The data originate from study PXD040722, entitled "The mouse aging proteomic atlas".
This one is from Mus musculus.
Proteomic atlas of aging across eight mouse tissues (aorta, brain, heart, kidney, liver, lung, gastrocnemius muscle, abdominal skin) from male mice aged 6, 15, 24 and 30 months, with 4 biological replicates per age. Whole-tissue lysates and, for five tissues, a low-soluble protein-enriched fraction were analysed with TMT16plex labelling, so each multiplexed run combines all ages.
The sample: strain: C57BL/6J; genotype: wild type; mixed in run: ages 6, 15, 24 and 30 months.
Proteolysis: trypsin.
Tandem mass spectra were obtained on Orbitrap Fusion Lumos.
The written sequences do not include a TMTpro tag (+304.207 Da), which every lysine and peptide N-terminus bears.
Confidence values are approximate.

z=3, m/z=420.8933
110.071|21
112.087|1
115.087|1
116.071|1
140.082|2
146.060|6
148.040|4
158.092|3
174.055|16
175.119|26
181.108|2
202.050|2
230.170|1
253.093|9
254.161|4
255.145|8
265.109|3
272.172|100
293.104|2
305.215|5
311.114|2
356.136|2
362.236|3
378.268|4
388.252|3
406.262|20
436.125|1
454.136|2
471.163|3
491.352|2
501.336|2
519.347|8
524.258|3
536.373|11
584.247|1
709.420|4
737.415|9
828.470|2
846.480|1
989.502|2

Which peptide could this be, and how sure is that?
TLW(diox)HDPR 0.90

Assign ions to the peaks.
ion	m/z
immonium H	110.071
immonium R-NH3	112.087
y1-NH3	158.092
y1	175.119
int. HD	253.093
y2-H2O	254.161
y2-NH3	255.145
y2	272.172
intact tag	305.215
int. W(diox)H	356.136
a1	378.268
b1	406.262
int. W(diox)HD	471.163
a2	491.352
b2-H2O	501.336
b2	519.347
y4	524.258
int. LW(diox)HD	584.247
a3	709.420
b3	737.415
b5	989.502

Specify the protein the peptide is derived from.
Thrombospondin-1 (Thbs1, P35441), residues 1092 to 1098.

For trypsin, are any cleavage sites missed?
Missed cleavages: none.

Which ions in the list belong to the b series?
b1, b2, b3 and b5.